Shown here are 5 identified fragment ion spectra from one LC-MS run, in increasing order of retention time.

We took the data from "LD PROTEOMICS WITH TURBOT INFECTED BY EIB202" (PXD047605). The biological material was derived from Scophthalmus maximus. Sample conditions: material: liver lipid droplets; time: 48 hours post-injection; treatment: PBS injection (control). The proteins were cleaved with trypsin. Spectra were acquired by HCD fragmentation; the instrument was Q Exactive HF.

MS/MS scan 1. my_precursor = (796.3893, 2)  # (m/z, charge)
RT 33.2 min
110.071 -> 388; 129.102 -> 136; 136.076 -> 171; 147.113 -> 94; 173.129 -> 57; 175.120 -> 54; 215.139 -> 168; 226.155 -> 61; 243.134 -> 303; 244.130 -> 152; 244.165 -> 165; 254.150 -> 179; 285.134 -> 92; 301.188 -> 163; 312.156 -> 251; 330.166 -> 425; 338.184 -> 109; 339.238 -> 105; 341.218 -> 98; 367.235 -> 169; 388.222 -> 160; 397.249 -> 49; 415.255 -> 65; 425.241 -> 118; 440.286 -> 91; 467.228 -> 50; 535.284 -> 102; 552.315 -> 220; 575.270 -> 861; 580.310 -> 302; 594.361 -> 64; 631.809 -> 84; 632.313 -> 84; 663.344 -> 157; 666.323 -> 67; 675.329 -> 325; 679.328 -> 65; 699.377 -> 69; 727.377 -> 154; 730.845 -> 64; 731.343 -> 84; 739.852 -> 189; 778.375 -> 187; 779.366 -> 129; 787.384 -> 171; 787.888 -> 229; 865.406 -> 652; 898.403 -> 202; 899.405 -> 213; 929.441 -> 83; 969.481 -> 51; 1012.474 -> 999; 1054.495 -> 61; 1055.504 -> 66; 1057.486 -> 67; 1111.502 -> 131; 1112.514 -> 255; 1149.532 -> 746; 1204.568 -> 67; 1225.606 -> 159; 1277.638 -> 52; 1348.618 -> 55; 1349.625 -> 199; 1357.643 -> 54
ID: IESIHFSDQFSGPK [almost certain, 99%]
Peak assignments:
110.071 -> 388 [H immonium]; 129.102 -> 136 [y1-H2O+]; 136.076 -> 171 [?]; 147.113 -> 94 [y1+]; 173.129 -> 57 [?]; 175.120 -> 54 [?]; 215.139 -> 168 [a2+]; 226.155 -> 61 [y2-H2O+]; 243.134 -> 303 [b2+]; 244.130 -> 152 [?]; 244.165 -> 165 [y2+]; 254.150 -> 179 [?]; 285.134 -> 92 [int HF]; 301.188 -> 163 [y3+]; 312.156 -> 251 [b3-H2O+]; 330.166 -> 425 [b3+]; 338.184 -> 109 [int SIH]; 339.238 -> 105 [?]; 341.218 -> 98 [?]; 367.235 -> 169 [?]; 388.222 -> 160 [y4+]; 397.249 -> 49 [?]; 415.255 -> 65 [?]; 425.241 -> 118 [b4-H2O+]; 440.286 -> 91 [?]; 467.228 -> 50 [int ESIH]; 535.284 -> 102 [y5+]; 552.315 -> 220 [a5+]; 575.270 -> 861 [y10++]; 580.310 -> 302 [b5+]; 594.361 -> 64 [?]; 631.809 -> 84 [y11++]; 632.313 -> 84 [y11++ M+1]; 663.344 -> 157 [y6+]; 666.323 -> 67 [y12-H2O++]; 675.329 -> 325 [y12++]; 679.328 -> 65 [?]; 699.377 -> 69 [?]; 727.377 -> 154 [b6+]; 730.845 -> 64 [y13-H2O++]; 731.343 -> 84 [y13-NH3++]; 739.852 -> 189 [y13++]; 778.375 -> 187 [y7+]; 779.366 -> 129 [?]; 787.384 -> 171 [precursor-H2O++]; 787.888 -> 229 [precursor-NH3++]; 865.406 -> 652 [y8+]; 898.403 -> 202 [?]; 899.405 -> 213 [?]; 929.441 -> 83 [b8+]; 969.481 -> 51 [?]; 1012.474 -> 999 [y9+]; 1054.495 -> 61 [?]; 1055.504 -> 66 [?]; 1057.486 -> 67 [b9+]; 1111.502 -> 131 [?]; 1112.514 -> 255 [?]; 1149.532 -> 746 [y10+]; 1204.568 -> 67 [b10+]; 1225.606 -> 159 [?]; 1277.638 -> 52 [?]; 1348.618 -> 55 [b12+]; 1349.625 -> 199 [?]; 1357.643 -> 54 [?]

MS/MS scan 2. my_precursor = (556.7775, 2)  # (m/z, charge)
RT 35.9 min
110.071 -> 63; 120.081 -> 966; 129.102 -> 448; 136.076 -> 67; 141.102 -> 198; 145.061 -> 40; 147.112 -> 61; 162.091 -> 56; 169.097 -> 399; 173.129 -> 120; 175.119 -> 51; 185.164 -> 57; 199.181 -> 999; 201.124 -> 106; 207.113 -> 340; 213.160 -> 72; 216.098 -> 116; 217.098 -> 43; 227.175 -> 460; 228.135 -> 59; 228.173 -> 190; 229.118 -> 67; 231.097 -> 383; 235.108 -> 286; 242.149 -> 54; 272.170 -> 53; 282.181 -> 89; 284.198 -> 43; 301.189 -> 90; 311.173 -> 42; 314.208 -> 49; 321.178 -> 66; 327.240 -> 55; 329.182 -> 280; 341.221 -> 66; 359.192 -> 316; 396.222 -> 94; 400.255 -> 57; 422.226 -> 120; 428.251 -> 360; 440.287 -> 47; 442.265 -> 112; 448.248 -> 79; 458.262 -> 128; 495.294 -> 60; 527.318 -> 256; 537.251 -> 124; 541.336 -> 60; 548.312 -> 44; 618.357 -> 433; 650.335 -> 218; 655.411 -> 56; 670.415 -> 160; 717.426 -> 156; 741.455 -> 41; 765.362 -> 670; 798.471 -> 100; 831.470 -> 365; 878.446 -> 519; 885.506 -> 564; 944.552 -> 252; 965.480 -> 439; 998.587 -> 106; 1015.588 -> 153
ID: FSIDLDTSSK [almost certain, 99%]
Peak assignments:
110.071 -> 63 [?]; 120.081 -> 966 [F immonium]; 129.102 -> 448 [y1-H2O+]; 136.076 -> 67 [?]; 141.102 -> 198 [?]; 145.061 -> 40 [?]; 147.112 -> 61 [y1+]; 162.091 -> 56 [?]; 169.097 -> 399 [?]; 173.129 -> 120 [?]; 175.119 -> 51 [?]; 185.164 -> 57 [?]; 199.181 -> 999 [?]; 201.124 -> 106 [?]; 207.113 -> 340 [a2+]; 213.160 -> 72 [?]; 216.098 -> 116 [?]; 217.098 -> 43 [b2-H2O+]; 227.175 -> 460 [?]; 228.135 -> 59 [?]; 228.173 -> 190 [?]; 229.118 -> 67 [?]; 231.097 -> 383 [?]; 235.108 -> 286 [b2+]; 242.149 -> 54 [?]; 272.170 -> 53 [?]; 282.181 -> 89 [?]; 284.198 -> 43 [?]; 301.189 -> 90 [?]; 311.173 -> 42 [?]; 314.208 -> 49 [?]; 321.178 -> 66 [y3+]; 327.240 -> 55 [?]; 329.182 -> 280 [?]; 341.221 -> 66 [?]; 359.192 -> 316 [?]; 396.222 -> 94 [?]; 400.255 -> 57 [?]; 422.226 -> 120 [y4+]; 428.251 -> 360 [?]; 440.287 -> 47 [?]; 442.265 -> 112 [?]; 448.248 -> 79 [?]; 458.262 -> 128 [?]; 495.294 -> 60 [?]; 527.318 -> 256 [?]; 537.251 -> 124 [y5+]; 541.336 -> 60 [?]; 548.312 -> 44 [?]; 618.357 -> 433 [?]; 650.335 -> 218 [y6+]; 655.411 -> 56 [?]; 670.415 -> 160 [?]; 717.426 -> 156 [?]; 741.455 -> 41 [?]; 765.362 -> 670 [y7+]; 798.471 -> 100 [?]; 831.470 -> 365 [?]; 878.446 -> 519 [y8+]; 885.506 -> 564 [?]; 944.552 -> 252 [?]; 965.480 -> 439 [y9+]; 998.587 -> 106 [?]; 1015.588 -> 153 [?]

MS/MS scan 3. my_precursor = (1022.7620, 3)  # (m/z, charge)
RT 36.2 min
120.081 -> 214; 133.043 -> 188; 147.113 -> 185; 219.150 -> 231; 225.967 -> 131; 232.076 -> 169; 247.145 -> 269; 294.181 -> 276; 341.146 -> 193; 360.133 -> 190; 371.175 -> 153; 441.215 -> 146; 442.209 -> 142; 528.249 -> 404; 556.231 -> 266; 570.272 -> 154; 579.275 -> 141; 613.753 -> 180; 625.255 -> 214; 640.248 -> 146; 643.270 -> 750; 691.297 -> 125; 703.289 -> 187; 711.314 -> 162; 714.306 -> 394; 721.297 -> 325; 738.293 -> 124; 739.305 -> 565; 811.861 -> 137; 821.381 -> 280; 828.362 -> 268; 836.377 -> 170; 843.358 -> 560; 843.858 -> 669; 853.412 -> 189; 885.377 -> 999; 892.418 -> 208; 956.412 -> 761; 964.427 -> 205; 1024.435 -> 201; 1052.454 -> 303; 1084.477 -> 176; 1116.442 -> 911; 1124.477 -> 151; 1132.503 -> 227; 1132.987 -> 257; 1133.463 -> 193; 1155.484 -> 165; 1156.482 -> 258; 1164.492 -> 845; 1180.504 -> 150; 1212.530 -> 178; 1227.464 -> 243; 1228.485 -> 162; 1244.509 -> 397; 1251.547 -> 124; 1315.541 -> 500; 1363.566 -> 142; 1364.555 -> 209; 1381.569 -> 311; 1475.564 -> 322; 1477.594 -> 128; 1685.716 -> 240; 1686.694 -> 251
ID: VFSSSC(cam)APGADTNSPLC(cam)AQC(cam)AGNADSM(ox)FK [almost certain, 99%]
Peak assignments:
120.081 -> 214 [F immonium]; 133.043 -> 188 [C(cam) immonium]; 147.113 -> 185 [y1+]; 219.150 -> 231 [a2+]; 225.967 -> 131 [?]; 232.076 -> 169 [int C(cam)A]; 247.145 -> 269 [b2+]; 294.181 -> 276 [y2+]; 341.146 -> 193 [int PGAD]; 360.133 -> 190 [int C(cam)AQ]; 371.175 -> 153 [int PLC(cam)]; 441.215 -> 146 [y3+]; 442.209 -> 142 [int PLC(cam)A]; 528.249 -> 404 [y4+]; 556.231 -> 266 [?]; 570.272 -> 154 [int PLC(cam)AQ]; 579.275 -> 141 [y5-CH4SO+]; 613.753 -> 180 [y11-H2O++]; 625.255 -> 214 [y5-H2O+]; 640.248 -> 146 [?]; 643.270 -> 750 [y5+]; 691.297 -> 125 [?]; 703.289 -> 187 [?]; 711.314 -> 162 [a7+]; 714.306 -> 394 [y6+]; 721.297 -> 325 [b7-H2O+]; 738.293 -> 124 [y13++]; 739.305 -> 565 [b7+]; 811.861 -> 137 [?]; 821.381 -> 280 [y8-CH4SO+]; 828.362 -> 268 [y7+]; 836.377 -> 170 [b8+]; 843.358 -> 560 [y15++]; 843.858 -> 669 [y15++ M+1]; 853.412 -> 189 [?]; 885.377 -> 999 [y8+]; 892.418 -> 208 [y9-CH4SO+]; 956.412 -> 761 [y9+]; 964.427 -> 205 [b10+]; 1024.435 -> 201 [?]; 1052.454 -> 303 [y10-CH4SO+]; 1084.477 -> 176 [?]; 1116.442 -> 911 [y10+]; 1124.477 -> 151 [?]; 1132.503 -> 227 [?]; 1132.987 -> 257 [?]; 1133.463 -> 193 [?]; 1155.484 -> 165 [y22-H2O++]; 1156.482 -> 258 [?]; 1164.492 -> 845 [y22++]; 1180.504 -> 150 [b12+]; 1212.530 -> 178 [?]; 1227.464 -> 243 [y11-NH3+]; 1228.485 -> 162 [?]; 1244.509 -> 397 [y11+]; 1251.547 -> 124 [y12-CH4SO+]; 1315.541 -> 500 [y12+]; 1363.566 -> 142 [b14-H2O+]; 1364.555 -> 209 [b14-NH3+]; 1381.569 -> 311 [b14+]; 1475.564 -> 322 [y13+]; 1477.594 -> 128 [?]; 1685.716 -> 240 [y15+]; 1686.694 -> 251 [?]

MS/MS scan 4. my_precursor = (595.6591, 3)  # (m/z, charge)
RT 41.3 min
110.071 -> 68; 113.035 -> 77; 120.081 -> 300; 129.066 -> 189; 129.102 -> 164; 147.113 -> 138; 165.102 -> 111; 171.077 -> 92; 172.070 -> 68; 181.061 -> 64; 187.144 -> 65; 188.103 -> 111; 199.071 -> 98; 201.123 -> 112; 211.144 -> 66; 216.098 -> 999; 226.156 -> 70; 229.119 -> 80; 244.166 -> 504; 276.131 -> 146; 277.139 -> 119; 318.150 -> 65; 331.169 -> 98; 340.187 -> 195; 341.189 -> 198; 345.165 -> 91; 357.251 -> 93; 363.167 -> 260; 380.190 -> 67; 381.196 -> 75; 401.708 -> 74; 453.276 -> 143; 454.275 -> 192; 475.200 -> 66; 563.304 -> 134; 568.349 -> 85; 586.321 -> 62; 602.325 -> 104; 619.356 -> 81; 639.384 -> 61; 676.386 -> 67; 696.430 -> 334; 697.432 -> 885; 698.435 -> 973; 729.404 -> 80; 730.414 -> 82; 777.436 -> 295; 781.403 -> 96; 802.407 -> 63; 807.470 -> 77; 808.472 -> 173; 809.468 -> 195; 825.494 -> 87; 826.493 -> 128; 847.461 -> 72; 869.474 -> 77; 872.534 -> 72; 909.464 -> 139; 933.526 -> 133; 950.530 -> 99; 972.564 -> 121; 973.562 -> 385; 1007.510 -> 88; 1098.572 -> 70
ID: HLIVSC(cam)AAGVTISSIEK [highly likely, 90%]
Peak assignments:
110.071 -> 68 [H immonium]; 113.035 -> 77 [?]; 120.081 -> 300 [?]; 129.066 -> 189 [?]; 129.102 -> 164 [y1-H2O+]; 147.113 -> 138 [y1+]; 165.102 -> 111 [?]; 171.077 -> 92 [?]; 172.070 -> 68 [?]; 181.061 -> 64 [?]; 187.144 -> 65 [?]; 188.103 -> 111 [?]; 199.071 -> 98 [?]; 201.123 -> 112 [?]; 211.144 -> 66 [?]; 216.098 -> 999 [?]; 226.156 -> 70 [?]; 229.119 -> 80 [?]; 244.166 -> 504 [?]; 276.131 -> 146 [?]; 277.139 -> 119 [?]; 318.150 -> 65 [?]; 331.169 -> 98 [?]; 340.187 -> 195 [?]; 341.189 -> 198 [?]; 345.165 -> 91 [?]; 357.251 -> 93 [?]; 363.167 -> 260 [?]; 380.190 -> 67 [?]; 381.196 -> 75 [?]; 401.708 -> 74 [?]; 453.276 -> 143 [?]; 454.275 -> 192 [?]; 475.200 -> 66 [?]; 563.304 -> 134 [y5+]; 568.349 -> 85 [?]; 586.321 -> 62 [?]; 602.325 -> 104 [?]; 619.356 -> 81 [?]; 639.384 -> 61 [?]; 676.386 -> 67 [y6+]; 696.430 -> 334 [?]; 697.432 -> 885 [?]; 698.435 -> 973 [?]; 729.404 -> 80 [?]; 730.414 -> 82 [?]; 777.436 -> 295 [y7+]; 781.403 -> 96 [b7+]; 802.407 -> 63 [?]; 807.470 -> 77 [?]; 808.472 -> 173 [?]; 809.468 -> 195 [?]; 825.494 -> 87 [?]; 826.493 -> 128 [?]; 847.461 -> 72 [?]; 869.474 -> 77 [?]; 872.534 -> 72 [?]; 909.464 -> 139 [b9+]; 933.526 -> 133 [y9+]; 950.530 -> 99 [?]; 972.564 -> 121 [?]; 973.562 -> 385 [?]; 1007.510 -> 88 [?]; 1098.572 -> 70 [?]

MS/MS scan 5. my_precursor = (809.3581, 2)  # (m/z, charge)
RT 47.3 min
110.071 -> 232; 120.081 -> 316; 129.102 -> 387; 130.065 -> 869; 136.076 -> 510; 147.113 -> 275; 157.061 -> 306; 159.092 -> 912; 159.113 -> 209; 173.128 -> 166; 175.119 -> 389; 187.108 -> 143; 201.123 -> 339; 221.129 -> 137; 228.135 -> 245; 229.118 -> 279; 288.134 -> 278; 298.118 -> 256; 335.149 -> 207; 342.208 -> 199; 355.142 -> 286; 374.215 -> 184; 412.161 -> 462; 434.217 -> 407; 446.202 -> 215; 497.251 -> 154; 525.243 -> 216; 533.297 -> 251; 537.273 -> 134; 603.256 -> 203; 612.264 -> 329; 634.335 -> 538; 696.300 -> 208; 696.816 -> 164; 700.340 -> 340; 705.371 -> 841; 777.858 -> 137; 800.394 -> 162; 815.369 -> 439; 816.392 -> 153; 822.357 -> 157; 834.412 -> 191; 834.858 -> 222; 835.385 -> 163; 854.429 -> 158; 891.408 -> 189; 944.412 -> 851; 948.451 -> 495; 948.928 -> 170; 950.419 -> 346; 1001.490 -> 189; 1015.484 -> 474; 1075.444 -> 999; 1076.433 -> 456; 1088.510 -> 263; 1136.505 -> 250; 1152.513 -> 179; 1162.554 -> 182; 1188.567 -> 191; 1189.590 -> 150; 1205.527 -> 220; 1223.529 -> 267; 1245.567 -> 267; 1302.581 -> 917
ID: EWGGLMEDYYAQR [almost certain, 99%]
Peak assignments:
110.071 -> 232 [?]; 120.081 -> 316 [?]; 129.102 -> 387 [?]; 130.065 -> 869 [?]; 136.076 -> 510 [Y immonium]; 147.113 -> 275 [?]; 157.061 -> 306 [?]; 159.092 -> 912 [W immonium]; 159.113 -> 209 [?]; 173.128 -> 166 [?]; 175.119 -> 389 [y1+]; 187.108 -> 143 [?]; 201.123 -> 339 [?]; 221.129 -> 137 [?]; 228.135 -> 245 [int GGL]; 229.118 -> 279 [?]; 288.134 -> 278 [a2+]; 298.118 -> 256 [b2-H2O+]; 335.149 -> 207 [?]; 342.208 -> 199 [?]; 355.142 -> 286 [b3-H2O+]; 374.215 -> 184 [y3+]; 412.161 -> 462 [b4-H2O+]; 434.217 -> 407 [?]; 446.202 -> 215 [?]; 497.251 -> 154 [?]; 525.243 -> 216 [b5-H2O+]; 533.297 -> 251 [?]; 537.273 -> 134 [y4+]; 603.256 -> 203 [?]; 612.264 -> 329 [?]; 634.335 -> 538 [?]; 696.300 -> 208 [?]; 696.816 -> 164 [?]; 700.340 -> 340 [y5+]; 705.371 -> 841 [?]; 777.858 -> 137 [?]; 800.394 -> 162 [?]; 815.369 -> 439 [y6+]; 816.392 -> 153 [?]; 822.357 -> 157 [?]; 834.412 -> 191 [?]; 834.858 -> 222 [?]; 835.385 -> 163 [?]; 854.429 -> 158 [?]; 891.408 -> 189 [?]; 944.412 -> 851 [y7+]; 948.451 -> 495 [?]; 948.928 -> 170 [?]; 950.419 -> 346 [?]; 1001.490 -> 189 [?]; 1015.484 -> 474 [?]; 1075.444 -> 999 [y8+]; 1076.433 -> 456 [?]; 1088.510 -> 263 [?]; 1136.505 -> 250 [?]; 1152.513 -> 179 [?]; 1162.554 -> 182 [?]; 1188.567 -> 191 [?]; 1189.590 -> 150 [?]; 1205.527 -> 220 [?]; 1223.529 -> 267 [?]; 1245.567 -> 267 [y10+]; 1302.581 -> 917 [y11+]
Looks chimeric with: VEFHHGDQWSPAYNLNWGM(ox)NEATVVC(cam)R, charge 4, m/z 809.11; its peaks: b2+ 229.118, y2+ 335.149, y3+ 434.217, y5+ 634.335, y6+ 705.371, b7+ 822.357, y7+ 834.412, y10+ 1152.513, b10+ 1223.529